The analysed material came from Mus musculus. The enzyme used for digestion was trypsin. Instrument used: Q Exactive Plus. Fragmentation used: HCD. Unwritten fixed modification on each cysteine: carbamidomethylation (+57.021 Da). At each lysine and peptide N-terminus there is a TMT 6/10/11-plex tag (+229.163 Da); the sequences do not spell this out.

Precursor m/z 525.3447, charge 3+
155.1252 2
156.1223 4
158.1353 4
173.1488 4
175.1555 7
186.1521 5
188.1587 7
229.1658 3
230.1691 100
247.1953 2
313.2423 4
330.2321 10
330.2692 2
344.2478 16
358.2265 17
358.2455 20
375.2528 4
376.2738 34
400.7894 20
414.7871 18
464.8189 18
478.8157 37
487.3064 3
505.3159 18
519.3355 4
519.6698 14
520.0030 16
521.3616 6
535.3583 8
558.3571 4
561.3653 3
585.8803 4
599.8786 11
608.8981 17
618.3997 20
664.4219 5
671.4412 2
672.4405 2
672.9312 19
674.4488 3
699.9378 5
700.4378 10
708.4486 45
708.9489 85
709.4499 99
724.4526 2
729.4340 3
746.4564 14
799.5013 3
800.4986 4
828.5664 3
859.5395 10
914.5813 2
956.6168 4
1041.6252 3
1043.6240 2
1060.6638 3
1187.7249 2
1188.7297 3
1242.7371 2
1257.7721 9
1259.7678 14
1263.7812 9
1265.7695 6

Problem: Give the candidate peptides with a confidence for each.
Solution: QKLQLEK (secure, 99%)

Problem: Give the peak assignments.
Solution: 376.2738 [y1] | 505.3159 [y2] | 618.3997 [y3] | 746.4564 [y4] | 859.5395 [y5] | 608.8981 [y6(2+)] | 358.2265 [b1] | 358.2455 [b2(2+)] | 828.5664 [b3] | 414.7871 [b3(2+)] | 956.6168 [b4] | 478.8157 [b4(2+)] | 535.3583 [b5(2+)] | 599.8786 [b6(2+)] | 487.3064 [y2-H2O] | 729.4340 [y4-NH3] | 330.2321 [a1] | 519.3355 [precursor-H2O(3+)] | 519.6698 [precursor-NH3(3+)] | 230.1691 [intact tag] | 520.0030 [precursor-NH3(3+)+i]

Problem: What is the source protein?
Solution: Myosin-10 (Myh10, Q61879), residues 967 to 973; it is shared, with other genes numbering 3.

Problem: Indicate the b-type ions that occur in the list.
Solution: b1, b2, b3, b4, b5 and b6.